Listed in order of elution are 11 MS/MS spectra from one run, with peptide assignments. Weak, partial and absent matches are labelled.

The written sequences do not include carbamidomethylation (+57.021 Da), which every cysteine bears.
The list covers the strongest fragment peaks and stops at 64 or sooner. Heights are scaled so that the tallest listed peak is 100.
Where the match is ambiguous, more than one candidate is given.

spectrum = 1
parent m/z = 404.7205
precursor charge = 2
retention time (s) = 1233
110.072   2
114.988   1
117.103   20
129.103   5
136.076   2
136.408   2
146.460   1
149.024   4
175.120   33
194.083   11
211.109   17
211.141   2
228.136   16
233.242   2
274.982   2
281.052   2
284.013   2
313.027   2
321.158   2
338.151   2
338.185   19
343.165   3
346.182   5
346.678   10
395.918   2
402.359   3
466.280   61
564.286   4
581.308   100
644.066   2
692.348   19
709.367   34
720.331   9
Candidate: VQDKYR
Estimated confidence: 99%
Could also be: none in contention
Modified residues: none | Bond coverage: 5 of 5 | Protein match: E3 ubiquitin-protein ligase ARIH1 (ARIH1, Q9Y4X5)
Labelled peaks:
y1+: 175.120
y2+: 338.185
y3+: 466.280
y4+: 581.308
y5+: 709.367
b2+: 228.136
b3+: 343.165
y2-NH3+: 321.158
y4-NH3+: 564.286
y5-NH3+: 692.348
y5-H2O++: 346.182
y5-NH3++: 346.678
b2-NH3+: 211.109
immonium Y: 136.076

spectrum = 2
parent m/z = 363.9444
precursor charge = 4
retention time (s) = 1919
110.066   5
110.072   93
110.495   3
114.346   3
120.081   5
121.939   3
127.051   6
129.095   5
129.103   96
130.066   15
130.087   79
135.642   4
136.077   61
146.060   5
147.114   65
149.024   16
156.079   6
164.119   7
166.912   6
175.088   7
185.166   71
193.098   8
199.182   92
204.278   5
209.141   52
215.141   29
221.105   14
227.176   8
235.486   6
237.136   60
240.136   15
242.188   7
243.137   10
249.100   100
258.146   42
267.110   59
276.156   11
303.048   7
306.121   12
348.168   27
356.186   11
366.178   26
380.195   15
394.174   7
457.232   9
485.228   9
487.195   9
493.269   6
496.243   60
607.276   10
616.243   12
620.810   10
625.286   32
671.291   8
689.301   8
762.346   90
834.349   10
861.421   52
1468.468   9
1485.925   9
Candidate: VLLQ(deam)HVHEGYEK
Estimated confidence: 98%
Could also be: none in contention
Modified residues: deamidation on Q4 | Bond coverage: 7 of 11 | Protein match: E3 ubiquitin-protein ligase ARIH1 (ARIH1, Q9Y4X5)
Labelled peaks:
y1+: 147.114
y2+: 276.156
y4+: 496.243
y5+: 625.286
y6+: 762.346
y7+: 861.421
y10++: 620.810
y1-H2O+: 129.103
y1-NH3+: 130.087
y2-H2O+: 258.146
y5-H2O+: 607.276
a2+: 185.166
LL-CO internal: 199.182
HV-CO internal: 209.141
LQ(deam)-CO internal: 215.141
LL internal: 227.176
HV internal: 237.136
LQ(deam) internal: 243.137
Q(deam)H internal: 267.110
Q(deam)HV internal: 366.178
LQ(deam)H internal: 380.195
HEGY internal: 487.195
immonium H: 110.072
immonium Y: 136.077

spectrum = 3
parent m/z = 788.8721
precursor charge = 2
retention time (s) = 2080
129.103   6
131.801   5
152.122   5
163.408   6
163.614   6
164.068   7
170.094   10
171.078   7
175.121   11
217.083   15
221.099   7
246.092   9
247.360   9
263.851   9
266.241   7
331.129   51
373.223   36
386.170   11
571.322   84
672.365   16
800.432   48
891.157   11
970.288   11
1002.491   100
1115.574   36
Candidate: TDNMLSDQTPTPTR
Estimated confidence: 99%
Could also be: none in contention
Modified residues: none | Bond coverage: 9 of 13 | Protein match: Cyclic AMP-responsive element-binding protein 5 (CREB5, Q02930)
Labelled peaks:
y1+: 175.121
y3+: 373.223
y5+: 571.322
y6+: 672.365
y7+: 800.432
y9+: 1002.491
y10+: 1115.574
b2+: 217.083
b3+: 331.129
NM internal: 246.092

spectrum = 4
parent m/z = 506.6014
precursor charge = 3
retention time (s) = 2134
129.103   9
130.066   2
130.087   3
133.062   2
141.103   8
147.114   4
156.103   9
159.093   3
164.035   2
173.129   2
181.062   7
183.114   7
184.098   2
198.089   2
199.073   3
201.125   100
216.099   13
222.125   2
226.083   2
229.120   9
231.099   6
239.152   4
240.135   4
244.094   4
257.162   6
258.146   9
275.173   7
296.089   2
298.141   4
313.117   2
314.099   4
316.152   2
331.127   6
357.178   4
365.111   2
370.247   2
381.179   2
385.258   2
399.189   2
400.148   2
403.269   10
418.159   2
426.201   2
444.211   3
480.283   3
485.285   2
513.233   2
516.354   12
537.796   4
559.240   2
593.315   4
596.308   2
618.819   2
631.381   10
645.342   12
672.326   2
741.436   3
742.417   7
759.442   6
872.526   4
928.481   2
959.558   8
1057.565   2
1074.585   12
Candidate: DISQDSLQDIKQK
Estimated confidence: 99%
Could also be: none in contention
Modified residues: none | Bond coverage: 11 of 12 | Protein match: E3 ubiquitin-protein ligase ARIH1 (ARIH1, Q9Y4X5)
Labelled peaks:
y1+: 147.114
y2+: 275.173
y3+: 403.269
y4+: 516.354
y5+: 631.381
y6+: 759.442
y7+: 872.526
y8+: 959.558
y8++: 480.283
y9+: 1074.585
y9++: 537.796
y11++: 645.342
b2+: 229.120
b3+: 316.152
b4+: 444.211
b5+: 559.240
y1-H2O+: 129.103
y1-NH3+: 130.087
y2-H2O+: 257.162
y2-NH3+: 258.146
y3-H2O+: 385.258
y6-H2O+: 741.436
y6-NH3+: 742.417
y9-NH3+: 1057.565
y10-NH3++: 593.315
b3-H2O+: 298.141
b4-H2O+: 426.201
a2+: 201.125
SQ-H2O internal: 198.089
SQ internal: 216.099
QD internal: 244.094
SQD-H2O internal: 313.117
SQD internal: 331.127
LQD internal: 357.178
IKQ internal: 370.247
SQDS internal: 418.159

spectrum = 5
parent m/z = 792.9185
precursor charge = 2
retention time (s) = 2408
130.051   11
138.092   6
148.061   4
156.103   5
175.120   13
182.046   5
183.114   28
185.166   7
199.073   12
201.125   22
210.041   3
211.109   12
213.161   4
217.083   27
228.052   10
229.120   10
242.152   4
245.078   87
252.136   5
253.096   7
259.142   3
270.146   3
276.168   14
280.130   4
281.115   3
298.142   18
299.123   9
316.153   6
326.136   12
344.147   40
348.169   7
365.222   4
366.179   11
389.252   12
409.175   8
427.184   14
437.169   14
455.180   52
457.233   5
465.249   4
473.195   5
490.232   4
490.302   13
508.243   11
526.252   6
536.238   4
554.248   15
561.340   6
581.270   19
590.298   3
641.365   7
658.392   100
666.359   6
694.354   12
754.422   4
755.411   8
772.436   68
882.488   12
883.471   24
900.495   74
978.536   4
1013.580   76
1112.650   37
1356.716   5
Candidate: EVN(deam)EVIQNPATITR
Estimated confidence: 99%
Could also be: none in contention
Modified residues: deamidation on N3 | Bond coverage: 12 of 13 | Protein match: E3 ubiquitin-protein ligase ARIH1 (ARIH1, Q9Y4X5)
Labelled peaks:
y1+: 175.120
y2+: 276.168
y3+: 389.252
y4+: 490.302
y5+: 561.340
y6+: 658.392
y7+: 772.436
y8+: 900.495
y9+: 1013.580
y10+: 1112.650
y12+: 1356.716
b2+: 229.120
b3+: 344.147
b4+: 473.195
y2-NH3+: 259.142
y6-NH3+: 641.365
y7-H2O+: 754.422
y7-NH3+: 755.411
y8-H2O+: 882.488
y8-NH3+: 883.471
b2-H2O+: 211.109
b3-H2O+: 326.136
b4-H2O+: 455.180
b5-H2O+: 554.248
a2+: 201.125
a3+: 316.153
VI-CO internal: 185.166
VI internal: 213.161
N(deam)E-CO internal: 217.083
IQ internal: 242.152
N(deam)E internal: 245.078
PAT-H2O internal: 252.136
PAT internal: 270.146
N(deam)EVI internal: 457.233

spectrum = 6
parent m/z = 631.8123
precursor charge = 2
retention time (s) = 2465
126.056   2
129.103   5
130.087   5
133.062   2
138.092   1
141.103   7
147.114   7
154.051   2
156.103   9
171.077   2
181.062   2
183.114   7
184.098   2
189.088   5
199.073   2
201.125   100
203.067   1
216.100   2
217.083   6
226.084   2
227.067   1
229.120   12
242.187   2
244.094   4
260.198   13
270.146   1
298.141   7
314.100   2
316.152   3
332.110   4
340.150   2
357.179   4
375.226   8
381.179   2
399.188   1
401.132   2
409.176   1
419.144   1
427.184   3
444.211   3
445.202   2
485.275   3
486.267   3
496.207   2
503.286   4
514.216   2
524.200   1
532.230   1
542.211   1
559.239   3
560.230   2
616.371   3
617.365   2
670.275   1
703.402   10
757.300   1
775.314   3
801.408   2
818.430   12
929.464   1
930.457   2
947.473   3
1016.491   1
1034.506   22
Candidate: DISQ(deam)DSLQDIK
Estimated confidence: 99%
Could also be: none in contention
Modified residues: deamidation on Q4 | Bond coverage: 9 of 10 | Protein match: E3 ubiquitin-protein ligase ARIH1 (ARIH1, Q9Y4X5)
Labelled peaks:
y1+: 147.114
y2+: 260.198
y3+: 375.226
y4+: 503.286
y5+: 616.371
y6+: 703.402
y7+: 818.430
y8+: 947.473
y9+: 1034.506
b2+: 229.120
b3+: 316.152
y1-H2O+: 129.103
y1-NH3+: 130.087
y2-H2O+: 242.187
y4-H2O+: 485.275
y7-NH3+: 801.408
y8-H2O+: 929.464
y9-H2O+: 1016.491
b3-H2O+: 298.141
b4-H2O+: 427.184
b5-H2O+: 542.211
a2+: 201.125
SQ(deam)-CO internal: 189.088
SQ(deam)-H2O internal: 199.073
DS internal: 203.067
QD-CO internal: 216.100
SQ(deam) internal: 217.083
QD internal: 244.094
SQ(deam)D-H2O internal: 314.100
SQ(deam)D internal: 332.110
LQD internal: 357.179
SQ(deam)DS internal: 419.144
DSLQ internal: 444.211

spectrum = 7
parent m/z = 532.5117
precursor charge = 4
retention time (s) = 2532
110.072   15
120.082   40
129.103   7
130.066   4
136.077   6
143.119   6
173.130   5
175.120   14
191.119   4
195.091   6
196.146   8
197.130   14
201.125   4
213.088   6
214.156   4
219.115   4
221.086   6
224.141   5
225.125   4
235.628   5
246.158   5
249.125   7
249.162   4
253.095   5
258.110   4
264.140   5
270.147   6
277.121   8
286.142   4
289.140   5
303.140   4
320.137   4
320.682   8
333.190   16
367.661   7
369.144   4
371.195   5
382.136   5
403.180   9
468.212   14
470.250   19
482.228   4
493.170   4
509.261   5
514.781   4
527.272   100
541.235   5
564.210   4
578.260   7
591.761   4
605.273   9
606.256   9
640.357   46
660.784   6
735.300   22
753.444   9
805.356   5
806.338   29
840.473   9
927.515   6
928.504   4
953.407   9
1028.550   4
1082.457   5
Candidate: QLEDHEAFETSSLIGHSAR
Estimated confidence: 99%
Could also be: none in contention
Modified residues: none | Bond coverage: 11 of 18 | Protein match: F-box/WD repeat-containing protein 2 (FBXW2, Q9UKT8)
Labelled peaks:
y1+: 175.120
y2+: 246.158
y3+: 333.190
y4+: 470.250
y4++: 235.628
y5+: 527.272
y5++: 264.140
y6+: 640.357
y6++: 320.682
y7+: 753.444
y8+: 840.473
y9+: 927.515
y10+: 1028.550
y10++: 514.781
b3+: 371.195
y5-H2O+: 509.261
b2-H2O+: 224.141
b2-NH3+: 225.125
b4-H2O+: 468.212
b5-H2O+: 605.273
b5-NH3+: 606.256
b5-H2O++: 303.140
b6-NH3+: 735.300
b6-H2O++: 367.661
b7-H2O+: 805.356
b7-NH3+: 806.338
b7-H2O++: 403.180
b8-NH3+: 953.407
b9-NH3+: 1082.457
b9-H2O++: 541.235
b10-H2O++: 591.761
a2+: 214.156
SL-CO internal: 173.130
AF-CO internal: 191.119
GH internal: 195.091
SL internal: 201.125
AF internal: 219.115
FE-CO internal: 249.125
DH internal: 253.095
FE internal: 277.121
EDH internal: 382.136
immonium H: 110.072
immonium F: 120.082

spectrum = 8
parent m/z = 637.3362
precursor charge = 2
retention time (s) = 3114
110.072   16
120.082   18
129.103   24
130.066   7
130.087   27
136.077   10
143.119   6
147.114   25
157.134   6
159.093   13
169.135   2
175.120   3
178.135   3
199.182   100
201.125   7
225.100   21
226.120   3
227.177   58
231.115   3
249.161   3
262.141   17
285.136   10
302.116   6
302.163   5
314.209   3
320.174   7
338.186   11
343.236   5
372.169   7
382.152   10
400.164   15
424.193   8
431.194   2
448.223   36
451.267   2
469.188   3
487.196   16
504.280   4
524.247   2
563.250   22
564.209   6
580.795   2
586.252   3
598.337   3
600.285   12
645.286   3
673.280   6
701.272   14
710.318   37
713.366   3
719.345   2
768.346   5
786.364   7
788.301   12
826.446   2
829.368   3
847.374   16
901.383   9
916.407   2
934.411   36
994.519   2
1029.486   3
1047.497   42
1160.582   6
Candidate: ILLSHFN(deam)WDK
Estimated confidence: 99%
Could also be: none in contention
Modified residues: deamidation on N7 | Bond coverage: 9 of 9 | Protein match: E3 ubiquitin-protein ligase ARIH1 (ARIH1, Q9Y4X5)
Labelled peaks:
y1+: 147.114
y2+: 262.141
y3+: 448.223
y4+: 563.250
y5+: 710.318
y6+: 847.374
y6++: 424.193
y7+: 934.411
y8+: 1047.497
y8++: 524.247
y9+: 1160.582
y9++: 580.795
b2+: 227.177
b7+: 826.446
y1-H2O+: 129.103
y1-NH3+: 130.087
y3-NH3+: 431.194
y6-H2O+: 829.368
y7-H2O+: 916.407
y8-H2O+: 1029.486
b8-H2O+: 994.519
a2+: 199.182
LS internal: 201.125
SH internal: 225.100
HF internal: 285.136
N(deam)W internal: 302.116
LLS internal: 314.209
LSH-H2O internal: 320.174
LSH internal: 338.186
SHF internal: 372.169
HFN(deam) internal: 400.164
LLSH internal: 451.267
SHFN(deam) internal: 487.196
FN(deam)WD internal: 564.209
immonium H: 110.072
immonium F: 120.082
immonium W: 159.093

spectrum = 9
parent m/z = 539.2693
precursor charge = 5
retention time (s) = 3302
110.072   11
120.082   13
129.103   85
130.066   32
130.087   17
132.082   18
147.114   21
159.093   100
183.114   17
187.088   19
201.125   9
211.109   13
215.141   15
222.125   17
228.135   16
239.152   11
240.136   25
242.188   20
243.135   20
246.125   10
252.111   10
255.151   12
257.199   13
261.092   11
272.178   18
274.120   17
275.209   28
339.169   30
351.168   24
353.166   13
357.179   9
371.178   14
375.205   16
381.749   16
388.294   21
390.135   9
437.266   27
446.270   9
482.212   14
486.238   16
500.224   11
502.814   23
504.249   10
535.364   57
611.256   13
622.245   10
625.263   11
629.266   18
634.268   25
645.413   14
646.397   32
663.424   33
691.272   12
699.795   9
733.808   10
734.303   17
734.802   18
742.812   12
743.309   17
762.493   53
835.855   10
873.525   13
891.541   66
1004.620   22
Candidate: QKMEEMQQHNMSWIEVQFLKK
Estimated confidence: 90%
Could also be: none in contention
Modified residues: none | Bond coverage: 8 of 20 | Protein match: E3 ubiquitin-protein ligase ARIH1 (ARIH1, Q9Y4X5)
Labelled peaks:
y1+: 147.114
y2+: 275.209
y3+: 388.294
y4+: 535.364
y5+: 663.424
y6+: 762.493
y6++: 381.749
y7+: 891.541
y7++: 446.270
y8+: 1004.620
y8++: 502.814
y1-H2O+: 129.103
y1-NH3+: 130.087
y2-H2O+: 257.199
y5-NH3+: 646.397
y7-H2O+: 873.525
y7-H2O++: 437.266
b2-H2O+: 239.152
b2-NH3+: 240.136
b3-NH3+: 371.178
b4-NH3+: 500.224
b5-NH3+: 629.266
b10-NH3++: 634.268
b11-NH3++: 699.795
b12-H2O++: 742.812
b12-NH3++: 743.309
b13-H2O++: 835.855
IE-CO internal: 215.141
VQ internal: 228.135
LK internal: 242.188
IE internal: 243.135
SW-CO internal: 246.125
HN internal: 252.111
ME internal: 261.092
SW internal: 274.120
EVQ-H2O internal: 339.169
EVQ internal: 357.179
VQF internal: 375.205
MEE internal: 390.135
EVQF internal: 504.249
immonium H: 110.072
immonium F: 120.082
immonium W: 159.093

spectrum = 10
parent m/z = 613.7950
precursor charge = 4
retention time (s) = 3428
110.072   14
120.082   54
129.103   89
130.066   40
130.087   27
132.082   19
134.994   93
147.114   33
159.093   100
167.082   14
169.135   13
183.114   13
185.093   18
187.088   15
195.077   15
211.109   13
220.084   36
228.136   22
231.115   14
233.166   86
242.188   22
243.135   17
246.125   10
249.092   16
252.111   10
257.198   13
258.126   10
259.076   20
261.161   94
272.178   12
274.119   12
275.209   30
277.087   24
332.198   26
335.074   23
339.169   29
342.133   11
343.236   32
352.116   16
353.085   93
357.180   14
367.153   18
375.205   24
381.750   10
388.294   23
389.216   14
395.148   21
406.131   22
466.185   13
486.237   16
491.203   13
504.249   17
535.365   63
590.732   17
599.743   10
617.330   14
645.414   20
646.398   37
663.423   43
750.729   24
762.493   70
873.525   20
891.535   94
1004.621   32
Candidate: M(ox)EEMQQHNMSWIEVQFLKK
Estimated confidence: 99%
Could also be: none in contention
Modified residues: oxidation on M1 | Bond coverage: 10 of 18 | Protein match: E3 ubiquitin-protein ligase ARIH1 (ARIH1, Q9Y4X5)
Labelled peaks:
y1+: 147.114
y2+: 275.209
y3+: 388.294
y4+: 535.365
y5+: 663.423
y6+: 762.493
y6++: 381.750
y7+: 891.535
y8+: 1004.621
b2+: 277.087
b3+: 406.131
y1-H2O+: 129.103
y1-NH3+: 130.087
y2-H2O+: 257.198
y5-NH3+: 646.398
y7-H2O+: 873.525
b2-H2O+: 259.076
b3-CH4SO+: 342.133
a2+: 249.092
EVQ-H2O internal: 339.169
EVQ internal: 357.180
VQF internal: 375.205
EVQF internal: 504.249
immonium H: 110.072
immonium F: 120.082
immonium W: 159.093

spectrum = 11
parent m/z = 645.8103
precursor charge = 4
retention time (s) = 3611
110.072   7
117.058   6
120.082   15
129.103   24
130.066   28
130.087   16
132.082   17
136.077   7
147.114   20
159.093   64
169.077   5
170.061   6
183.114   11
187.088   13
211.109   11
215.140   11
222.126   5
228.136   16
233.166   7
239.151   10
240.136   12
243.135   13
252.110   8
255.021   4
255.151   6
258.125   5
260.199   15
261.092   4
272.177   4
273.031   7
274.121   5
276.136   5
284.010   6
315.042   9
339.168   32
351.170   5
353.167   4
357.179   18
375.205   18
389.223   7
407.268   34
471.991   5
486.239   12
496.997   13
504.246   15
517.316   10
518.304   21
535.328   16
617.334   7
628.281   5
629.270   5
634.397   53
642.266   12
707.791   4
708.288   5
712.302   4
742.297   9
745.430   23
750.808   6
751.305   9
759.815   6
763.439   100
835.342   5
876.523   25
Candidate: QKMEEM(ox)QQHNMSWIEVQFLK
Estimated confidence: 50%
Could also be: QKMEEMQQHNM(ox)SWIEVQFLK [40%]
Positional isomers that this scan does not fully resolve.
Protein match: E3 ubiquitin-protein ligase ARIH1 (ARIH1, Q9Y4X5)
Labelled peaks under the best match:
y1+: 147.114
y2+: 260.199
y3+: 407.268
y4+: 535.328
y5+: 634.397
y6+: 763.439
y7+: 876.523
b12++: 759.815
y1-H2O+: 129.103
y1-NH3+: 130.087
y4-H2O+: 517.316
y4-NH3+: 518.304
y6-H2O+: 745.430
b2-H2O+: 239.151
b2-NH3+: 240.136
b5-H2O+: 628.281
b5-NH3+: 629.270
b10-NH3++: 642.266
b11-NH3++: 707.791
b12-H2O++: 750.808
b12-NH3++: 751.305
IE-CO internal: 215.140
VQ internal: 228.136
IE internal: 243.135
HN internal: 252.110
ME internal: 261.092
SW internal: 274.121
QF internal: 276.136
EVQ-H2O internal: 339.168
EVQ internal: 357.179
VQF internal: 375.205
QFL internal: 389.223
EVQF internal: 504.246
immonium H: 110.072
immonium F: 120.082
immonium W: 159.093
b11-NH3++ M+1: 708.288

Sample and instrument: The sample was taken from Homo sapiens. Protein cleavage by trypsin. Peptides were fragmented with HCD.